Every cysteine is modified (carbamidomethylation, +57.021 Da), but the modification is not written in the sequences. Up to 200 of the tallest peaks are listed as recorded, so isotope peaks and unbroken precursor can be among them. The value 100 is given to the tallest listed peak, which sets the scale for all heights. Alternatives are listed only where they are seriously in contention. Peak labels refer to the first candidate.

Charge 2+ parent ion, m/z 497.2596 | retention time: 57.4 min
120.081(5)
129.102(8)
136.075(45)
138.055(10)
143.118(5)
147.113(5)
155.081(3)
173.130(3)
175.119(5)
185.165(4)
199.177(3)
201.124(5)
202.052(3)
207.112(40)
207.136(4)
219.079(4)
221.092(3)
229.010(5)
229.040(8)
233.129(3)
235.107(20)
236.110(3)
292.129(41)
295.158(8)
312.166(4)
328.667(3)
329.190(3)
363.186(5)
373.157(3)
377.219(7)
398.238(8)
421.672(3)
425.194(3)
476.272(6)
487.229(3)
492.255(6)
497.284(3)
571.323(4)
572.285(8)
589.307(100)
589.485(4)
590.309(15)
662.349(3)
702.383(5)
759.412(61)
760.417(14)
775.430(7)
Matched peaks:
175.119,y1 +R
329.190,y3 +GP
492.255,y4 +Y
589.307,y5 +P
295.158,y5 2+
759.412,y7 +GL
235.107,b2 +AY
292.129,b3 +G
312.166,y3-NH3
572.285,y5-NH3
207.112,a2
155.081,internal-GP
221.092,internal-YG
136.075,Imm-Y
236.110,b2 iso1
590.309,y5 iso1
760.417,y7 iso1
Suggested sequence: AYGLPYGPR [almost certain]
Elemental formula: C47H68N12O12
Monoisotopic mass: 992.5080 Da
Precursor mass error: -3.3 ppm
From protein: Apical junction component 1 homolog (AJM1, C9J069)
Protein positions: 351-359
Residues the ladder does not order: A1-Y2, G7-P8

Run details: Species sampled: Homo sapiens. Peptides were produced with trypsin as the protease. Instrument used: Orbitrap Eclipse. Fragmentation used: HCD.